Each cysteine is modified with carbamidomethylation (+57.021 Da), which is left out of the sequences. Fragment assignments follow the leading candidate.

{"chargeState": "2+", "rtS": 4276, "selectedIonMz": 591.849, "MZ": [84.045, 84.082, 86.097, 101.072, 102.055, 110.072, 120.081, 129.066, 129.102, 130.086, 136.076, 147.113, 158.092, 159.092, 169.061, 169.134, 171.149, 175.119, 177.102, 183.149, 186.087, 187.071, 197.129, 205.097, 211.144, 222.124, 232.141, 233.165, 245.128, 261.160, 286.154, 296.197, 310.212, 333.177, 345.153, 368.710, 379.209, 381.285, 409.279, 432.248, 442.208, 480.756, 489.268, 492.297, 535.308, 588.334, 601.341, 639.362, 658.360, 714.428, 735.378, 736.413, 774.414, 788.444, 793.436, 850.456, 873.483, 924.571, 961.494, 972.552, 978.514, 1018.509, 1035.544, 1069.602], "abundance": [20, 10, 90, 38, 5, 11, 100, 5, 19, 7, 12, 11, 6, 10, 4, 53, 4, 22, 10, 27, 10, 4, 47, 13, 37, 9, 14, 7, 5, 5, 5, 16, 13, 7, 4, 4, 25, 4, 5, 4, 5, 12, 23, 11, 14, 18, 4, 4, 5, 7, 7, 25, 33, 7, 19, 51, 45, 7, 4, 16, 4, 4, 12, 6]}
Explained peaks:
y1 +K: 147.113
y3 +GE: 333.177
y4 +V: 432.248
y5 +G: 489.268
y6 +V: 588.334
y7 +W: 774.414
y8 +V: 873.483
y9 +V: 972.552
y10 +P: 1069.602
y10++: 535.308
b2 +LP: 211.144
b3 +V: 310.212
b4 +V: 409.279
y1-H2O: 129.102
y1-NH3: 130.086
a2: 183.149
a4: 381.285
PVV internal: 296.197
immonium E-H2O: 84.045
immonium K-NH3: 84.082
immonium L/I: 86.097
immonium E: 102.055
immonium W: 159.092
Best match: LPVVWVGVGEK
Confidence in the match: 0.99
Chemical formula: C57H91N13O14 | Monoisotopic mass: 1181.6808 Da | Backbone bonds with an ion: 9 of 10 | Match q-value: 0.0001 | Protein match: Signal recognition particle receptor FtsY (ftsY, Q1D0F1) | Measured neutral mass: 1181.683 Da | Residues the ladder does not order: G9-E10
Probable second peptide in the scan: FGQGGPFLFGR, charge 2, m/z 591.81; its peaks: y1 175.119, b2 205.097, y2 232.141, y3 379.209, y4 492.297, y5 639.362, y6 736.413, y7 793.436, y8 850.456, y9 978.514, y10 1035.544

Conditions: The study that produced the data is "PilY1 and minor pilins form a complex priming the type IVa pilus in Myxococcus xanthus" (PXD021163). Derived from Myxococcus xanthus DK 1622. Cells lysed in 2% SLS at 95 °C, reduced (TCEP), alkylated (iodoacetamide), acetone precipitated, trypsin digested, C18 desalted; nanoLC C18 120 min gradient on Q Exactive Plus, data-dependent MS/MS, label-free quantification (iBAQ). Sample conditions: strain: DK1622 derivative. The enzyme used for digestion was trypsin.